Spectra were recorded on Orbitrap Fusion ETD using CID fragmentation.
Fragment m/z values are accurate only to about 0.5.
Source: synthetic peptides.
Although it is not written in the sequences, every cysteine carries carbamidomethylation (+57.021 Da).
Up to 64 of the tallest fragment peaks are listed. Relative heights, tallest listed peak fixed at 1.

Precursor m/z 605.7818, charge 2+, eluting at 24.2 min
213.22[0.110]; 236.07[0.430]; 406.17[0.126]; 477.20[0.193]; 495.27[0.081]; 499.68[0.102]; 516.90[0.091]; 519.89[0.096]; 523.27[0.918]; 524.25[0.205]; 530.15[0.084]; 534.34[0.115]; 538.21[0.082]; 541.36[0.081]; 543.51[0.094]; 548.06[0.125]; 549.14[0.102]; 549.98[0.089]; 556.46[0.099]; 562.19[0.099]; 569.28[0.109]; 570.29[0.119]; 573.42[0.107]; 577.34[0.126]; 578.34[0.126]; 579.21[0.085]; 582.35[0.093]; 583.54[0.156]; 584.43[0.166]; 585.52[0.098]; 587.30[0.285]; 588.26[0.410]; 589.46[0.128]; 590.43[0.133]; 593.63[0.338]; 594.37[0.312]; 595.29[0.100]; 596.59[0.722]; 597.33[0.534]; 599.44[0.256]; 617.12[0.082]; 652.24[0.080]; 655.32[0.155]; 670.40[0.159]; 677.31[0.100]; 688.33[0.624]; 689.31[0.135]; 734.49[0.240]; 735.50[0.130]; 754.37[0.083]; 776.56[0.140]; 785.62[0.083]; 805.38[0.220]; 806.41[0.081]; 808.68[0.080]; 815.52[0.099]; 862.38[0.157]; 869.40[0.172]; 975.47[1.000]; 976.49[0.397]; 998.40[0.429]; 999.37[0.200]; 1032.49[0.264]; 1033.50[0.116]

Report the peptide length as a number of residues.
12 amino acid residues.

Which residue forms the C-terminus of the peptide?
Cysteine, C.

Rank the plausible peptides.
AHPEVAEAGIGC, probability 0.99

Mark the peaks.
236.07 [y2]; 406.17 [y4]; 477.20 [y5]; 677.31 [y7]; 570.29 [y11²⁺]; 534.34 [b5]; 734.49 [b7]; 805.38 [b8]; 862.38 [b9]; 975.47 [b10]; 1032.49 [b11]; 587.30 [b6-H2O]; 577.34 [a6]; 596.59 [precursor-H2O²⁺]; 735.50 [b7 isotope]; 806.41 [b8 isotope]; 976.49 [b10 isotope]; 1033.50 [b11 isotope]

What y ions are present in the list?
y2, y4, y5, y7 and y11.

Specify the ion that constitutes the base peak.
mz=975.47; ion=b10; description=the first 10 residues (AHPEVAEAGI), charge 1+